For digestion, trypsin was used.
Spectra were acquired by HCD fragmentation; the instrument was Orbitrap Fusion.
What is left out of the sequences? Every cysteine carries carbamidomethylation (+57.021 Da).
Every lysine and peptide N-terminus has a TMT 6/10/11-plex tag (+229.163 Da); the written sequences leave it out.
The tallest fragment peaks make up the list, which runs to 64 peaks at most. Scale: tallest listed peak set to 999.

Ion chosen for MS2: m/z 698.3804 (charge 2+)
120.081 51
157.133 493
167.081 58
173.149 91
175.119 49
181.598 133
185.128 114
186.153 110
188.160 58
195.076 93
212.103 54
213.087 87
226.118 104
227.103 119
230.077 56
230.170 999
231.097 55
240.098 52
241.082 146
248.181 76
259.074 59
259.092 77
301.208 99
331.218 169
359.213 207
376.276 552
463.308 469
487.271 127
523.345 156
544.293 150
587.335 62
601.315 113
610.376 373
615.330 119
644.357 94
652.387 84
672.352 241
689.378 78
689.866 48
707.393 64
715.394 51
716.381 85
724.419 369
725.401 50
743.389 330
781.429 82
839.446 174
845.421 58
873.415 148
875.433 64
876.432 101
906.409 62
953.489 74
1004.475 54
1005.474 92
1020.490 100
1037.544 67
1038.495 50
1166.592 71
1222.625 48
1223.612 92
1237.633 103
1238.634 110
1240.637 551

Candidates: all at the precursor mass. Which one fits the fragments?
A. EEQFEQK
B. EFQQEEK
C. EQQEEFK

C; EQQEEFK. Match counts for b and y ions: 4 for A, 4 for B and 10 for C.

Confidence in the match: 99%
Peak labels: imm. F (120.081), intact tag (230.170), a1+ (331.218), b1+ (359.213), y1+ (376.276), b2+ (487.271), y2+ (523.345), a3+ (587.335), b3+ (615.330), y3+ (652.387), precursor-H2O++ (689.378), precursor-NH3++ (689.866), y4+ (781.429), a5+ (845.421), b5+ (873.415), b6+ (1020.490), y6+ (1037.544)